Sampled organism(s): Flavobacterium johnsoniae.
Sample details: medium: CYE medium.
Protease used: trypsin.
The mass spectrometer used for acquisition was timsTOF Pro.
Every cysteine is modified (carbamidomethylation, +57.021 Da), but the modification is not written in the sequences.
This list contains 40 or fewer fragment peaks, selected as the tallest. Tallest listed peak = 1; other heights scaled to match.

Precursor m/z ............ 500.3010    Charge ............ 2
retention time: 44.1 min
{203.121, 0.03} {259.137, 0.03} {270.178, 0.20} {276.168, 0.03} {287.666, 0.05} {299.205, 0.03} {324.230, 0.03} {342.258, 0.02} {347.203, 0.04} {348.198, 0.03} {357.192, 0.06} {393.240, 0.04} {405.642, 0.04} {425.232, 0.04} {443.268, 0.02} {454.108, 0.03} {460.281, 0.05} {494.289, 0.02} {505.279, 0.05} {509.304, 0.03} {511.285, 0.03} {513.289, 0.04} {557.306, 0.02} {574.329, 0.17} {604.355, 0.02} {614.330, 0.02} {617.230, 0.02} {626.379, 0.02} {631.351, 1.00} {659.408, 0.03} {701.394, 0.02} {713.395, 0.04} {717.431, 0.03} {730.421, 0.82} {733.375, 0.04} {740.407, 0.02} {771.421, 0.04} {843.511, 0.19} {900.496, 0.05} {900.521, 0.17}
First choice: VGIVGNLATR
Est. probability: 99%
Modified residues: none
Molecular formula: C43H78N14O13
Calculated monoisotopic mass: 998.5873 Da
Precursor mass error: +0.2 ppm
Matched intensity: 78%
Bonds covered: 8 of 9
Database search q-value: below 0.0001
Measured neutral mass: 998.587 Da
Ion assignments: 631.351 (y(6)); 730.421 (y(7)); 270.178 (b(3)); 843.511 (y(8)); 900.521 (y(9)); 574.329 (y(5)); 287.666 (y(5) 2+); 460.281 (y(4)); 713.395 (y(7)-NH3); 347.203 (y(3)); 259.137 (y(2)-NH3); 276.168 (y(2)); 557.306 (y(5)-NH3); 614.330 (y(6)-NH3); 443.268 (y(4)-NH3)